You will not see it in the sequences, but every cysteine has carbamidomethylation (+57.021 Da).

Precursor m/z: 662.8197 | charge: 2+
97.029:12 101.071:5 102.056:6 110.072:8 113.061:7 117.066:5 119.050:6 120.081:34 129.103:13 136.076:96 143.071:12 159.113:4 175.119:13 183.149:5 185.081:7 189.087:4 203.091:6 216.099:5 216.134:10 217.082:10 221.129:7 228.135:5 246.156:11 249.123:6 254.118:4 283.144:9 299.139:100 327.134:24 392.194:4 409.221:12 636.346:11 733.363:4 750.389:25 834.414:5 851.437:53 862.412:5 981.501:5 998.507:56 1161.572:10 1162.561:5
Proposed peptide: YYFTNNLYAR, 99%
Calculated monoisotopic mass: 1323.6248 Da
Precursor error: +0.0 ppm
Intensity explained: 77%
Cleavages seen: 8 of 9
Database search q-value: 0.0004
Stretches of unproven order: N6-L7
Annotation: 175.119 [y1], 246.156 [y2], 409.221 [y3], 636.346 [y5], 750.389 [y6], 851.437 [y7], 998.507 [y8], 1161.572 [y9], 327.134 [b2], 392.194 [y3-NH3], 733.363 [y6-NH3], 834.414 [y7-NH3], 299.139 [a2], 216.099 [int TN], 221.129 [int FT-CO], 228.135 [int NL], 249.123 [int FT], 120.081 [imm(F)], 136.076 [imm(Y)]

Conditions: The enzyme used for digestion was trypsin. Fragmentation by HCD; spectra measured on Q Exactive HF.